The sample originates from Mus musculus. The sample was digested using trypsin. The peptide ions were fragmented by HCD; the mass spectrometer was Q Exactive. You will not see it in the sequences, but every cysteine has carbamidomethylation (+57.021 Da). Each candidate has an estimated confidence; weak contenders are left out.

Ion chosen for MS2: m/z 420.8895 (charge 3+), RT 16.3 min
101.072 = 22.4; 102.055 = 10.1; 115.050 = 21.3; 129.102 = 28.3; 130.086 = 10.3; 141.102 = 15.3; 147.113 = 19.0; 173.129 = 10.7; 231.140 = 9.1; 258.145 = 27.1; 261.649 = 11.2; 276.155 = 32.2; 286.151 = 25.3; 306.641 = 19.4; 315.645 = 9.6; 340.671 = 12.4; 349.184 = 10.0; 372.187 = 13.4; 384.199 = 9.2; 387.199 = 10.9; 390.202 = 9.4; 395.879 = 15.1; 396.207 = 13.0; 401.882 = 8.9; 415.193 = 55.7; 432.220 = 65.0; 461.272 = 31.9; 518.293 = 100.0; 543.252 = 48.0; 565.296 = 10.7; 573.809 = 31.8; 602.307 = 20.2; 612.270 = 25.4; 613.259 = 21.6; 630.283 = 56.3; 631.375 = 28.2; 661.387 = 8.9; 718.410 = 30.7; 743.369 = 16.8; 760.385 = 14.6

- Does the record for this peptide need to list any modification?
  Yes, this peptide has a diglycine remnant of ubiquitin on K7.

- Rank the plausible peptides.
  REEQSLK[GG]EK (prob. 99%)

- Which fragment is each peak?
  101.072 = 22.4 [imm(Q)]; 102.055 = 10.1 [imm(E)]; 115.050 = 21.3 [?]; 129.102 = 28.3 [y1-H2O]; 130.086 = 10.3 [y1-NH3]; 141.102 = 15.3 [?]; 147.113 = 19.0 [y1]; 173.129 = 10.7 [?]; 231.140 = 9.1 [?]; 258.145 = 27.1 [y2-H2O]; 261.649 = 11.2 [?]; 276.155 = 32.2 [y2]; 286.151 = 25.3 [b2]; 306.641 = 19.4 [b5-H2O++]; 315.645 = 9.6 [b5++]; 340.671 = 12.4 [?]; 349.184 = 10.0 [?]; 372.187 = 13.4 [b6++]; 384.199 = 9.2 [?]; 387.199 = 10.9 [a3]; 390.202 = 9.4 [?]; 395.879 = 15.1 [?]; 396.207 = 13.0 [?]; 401.882 = 8.9 [?]; 415.193 = 55.7 [b3]; 432.220 = 65.0 [?]; 461.272 = 31.9 [?]; 518.293 = 100.0 [y3]; 543.252 = 48.0 [b4]; 565.296 = 10.7 [?]; 573.809 = 31.8 [?]; 602.307 = 20.2 [?]; 612.270 = 25.4 [b5-H2O]; 613.259 = 21.6 [b5-NH3]; 630.283 = 56.3 [b5]; 631.375 = 28.2 [y4]; 661.387 = 8.9 [?]; 718.410 = 30.7 [y5]; 743.369 = 16.8 [b6]; 760.385 = 14.6 [?]